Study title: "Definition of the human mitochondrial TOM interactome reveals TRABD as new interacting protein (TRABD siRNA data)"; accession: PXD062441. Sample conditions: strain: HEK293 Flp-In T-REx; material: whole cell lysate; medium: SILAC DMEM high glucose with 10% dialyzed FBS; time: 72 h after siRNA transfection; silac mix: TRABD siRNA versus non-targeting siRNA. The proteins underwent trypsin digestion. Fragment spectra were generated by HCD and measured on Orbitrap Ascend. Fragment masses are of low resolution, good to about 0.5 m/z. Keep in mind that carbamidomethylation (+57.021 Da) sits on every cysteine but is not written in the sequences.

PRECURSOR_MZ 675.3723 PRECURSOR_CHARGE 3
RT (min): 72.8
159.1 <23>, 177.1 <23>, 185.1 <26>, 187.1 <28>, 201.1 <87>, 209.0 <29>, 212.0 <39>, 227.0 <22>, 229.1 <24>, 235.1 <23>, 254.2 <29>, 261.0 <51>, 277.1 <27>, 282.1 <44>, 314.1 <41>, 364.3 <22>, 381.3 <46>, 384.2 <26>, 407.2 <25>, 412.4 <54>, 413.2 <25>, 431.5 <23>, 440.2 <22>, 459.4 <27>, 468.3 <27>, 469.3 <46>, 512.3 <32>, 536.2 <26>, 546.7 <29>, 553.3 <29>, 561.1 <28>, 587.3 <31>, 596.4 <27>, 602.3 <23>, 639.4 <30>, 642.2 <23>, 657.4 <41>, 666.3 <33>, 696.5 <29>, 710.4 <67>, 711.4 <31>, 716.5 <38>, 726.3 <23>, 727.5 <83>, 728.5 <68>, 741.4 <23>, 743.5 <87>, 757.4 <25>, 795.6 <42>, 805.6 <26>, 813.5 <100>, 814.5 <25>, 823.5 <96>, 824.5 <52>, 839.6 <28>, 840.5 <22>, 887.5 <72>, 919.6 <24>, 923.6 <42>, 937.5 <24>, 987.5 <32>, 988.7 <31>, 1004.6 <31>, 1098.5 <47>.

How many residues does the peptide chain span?
17 residues long.

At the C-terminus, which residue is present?
Lysine, written K.

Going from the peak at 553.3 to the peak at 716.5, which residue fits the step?
The distance between the peaks is 163.2, which fits the residue mass of tyrosine (Y), 163.1.

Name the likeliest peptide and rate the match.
{"FK(+8)LDLDFPNLPYLLDGK(+8)": "98%"}

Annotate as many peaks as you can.
y4 440.2 | y5 553.3 | y6 716.5 | y7 813.5 | y13++ 757.4 | b4 512.3 | b7 887.5 | b9 1098.5 | y14-H2O++ 805.6